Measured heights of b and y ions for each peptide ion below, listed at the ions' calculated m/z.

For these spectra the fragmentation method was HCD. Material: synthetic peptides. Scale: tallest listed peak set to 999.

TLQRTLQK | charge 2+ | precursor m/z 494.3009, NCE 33
147.113 971 y1
215.139 809 b2
275.171 568 y2
343.198 254 b3
388.255 588 y3
489.303 999 y4
713.430 208 b6

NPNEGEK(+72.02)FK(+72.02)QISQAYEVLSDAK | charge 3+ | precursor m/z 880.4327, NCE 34
147.113 299 y1
212.103 285 b2
218.150 549 y2
326.146 105 b3
333.177 209 y3
420.209 590 y4
455.188 293 b4
533.293 513 y5
594.780 108 b9^2
632.361 263 y6
641.253 182 b6
761.404 460 y7
841.369 365 b7
924.467 787 y8
988.437 531 b8
995.504 770 y9
1123.563 277 y10
1188.553 295 b9
1210.595 999 y11
1211.574 630 b20^2
1316.612 185 b10
1323.679 283 y12
1429.696 82 b11
1451.738 169 y13

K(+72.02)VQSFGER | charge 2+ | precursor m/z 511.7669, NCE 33
175.119 319 y1
258.145 32 b4^2
300.192 24 b2
304.162 32 y2
361.183 349 y3
424.711 54 b7^2
508.251 999 y4
822.410 19 y7
848.415 238 b7

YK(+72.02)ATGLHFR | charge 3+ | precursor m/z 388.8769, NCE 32
175.119 307 y1
218.116 4 b3^2
230.127 824 y3^2
286.669 113 y4^2
315.180 460 y5^2
322.187 680 y2
364.187 182 b2
365.703 765 y6^2
401.222 659 y7^2
422.222 6 b7^2
435.224 67 b3
459.246 999 y3
501.280 555 y8^2
572.330 123 y4
593.293 102 b5
629.352 704 y5
706.377 55 b6
730.399 718 y6
801.437 335 y7

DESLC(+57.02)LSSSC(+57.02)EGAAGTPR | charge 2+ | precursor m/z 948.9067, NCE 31
175.119 692 y1
245.077 711 b2
272.172 948 y2
332.109 427 b3
430.241 577 y4
445.193 101 b4
501.278 344 y5
572.315 151 y6
629.337 412 y7
918.410 641 y9
979.404 121 b9
1005.442 486 y10
1092.474 598 y11
1179.506 999 y12
1292.590 525 y13
1452.621 617 y14

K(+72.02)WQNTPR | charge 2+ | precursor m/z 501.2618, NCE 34
175.119 127 y1
272.172 165 y2
373.219 70 y3
387.203 160 b2
401.204 20 y6^2
487.262 282 y4
515.261 44 b3
615.321 999 y5
629.304 31 b4
801.400 560 y6

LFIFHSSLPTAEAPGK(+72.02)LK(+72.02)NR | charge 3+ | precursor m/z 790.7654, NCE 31
175.119 143 y1
261.160 140 b2
289.162 79 y2
374.244 9 b3
401.743 23 y5^2
430.253 34 y6^2
473.263 23 b8^2
478.780 742 y7^2
489.278 127 y3
514.298 62 y8^2
521.790 10 b9^2
572.313 23 b10^2
602.362 155 y4
658.371 64 b5
672.353 22 b12^2
707.872 6 b13^2
745.403 37 b6
802.478 79 y5
832.435 100 b7
859.500 109 y6
941.509 3 b17^2
945.519 179 b8
956.552 999 y7
1027.589 165 y8
1042.572 23 b9
1143.620 21 b10
1156.632 51 y9
1214.657 23 b11
1227.669 15 y10
1328.717 15 y11
1343.699 24 b12
1414.737 75 b13
1425.770 31 y12
1538.854 4 y13

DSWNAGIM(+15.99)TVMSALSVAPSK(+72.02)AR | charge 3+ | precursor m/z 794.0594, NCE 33
175.119 352 y1
246.156 67 y2
315.682 129 y5^2
351.201 71 y6^2
533.304 87 y4
574.226 191 b5
630.357 999 y5
701.394 734 y6
800.462 320 y7
887.495 593 y8
1000.579 180 y9
1158.648 145 y11
1289.688 95 y12

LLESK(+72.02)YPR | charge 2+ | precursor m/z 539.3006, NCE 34
175.119 121 y1
227.175 171 b2
272.172 156 y2
318.179 11 y4^2
356.218 16 b3
361.695 9 y5^2
435.235 124 y3
443.250 9 b4
635.351 83 y4
722.383 440 y5
851.426 999 y6
964.510 219 y7

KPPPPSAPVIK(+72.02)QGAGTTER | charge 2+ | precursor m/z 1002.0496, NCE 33
175.119 166 y1
226.155 116 b2
792.423 91 y15^2
840.949 999 y16^2
889.476 527 y17^2
938.002 455 y18^2
1132.596 84 y10
1328.717 299 y12
1583.839 148 y15
1680.891 405 y16
1777.944 455 y17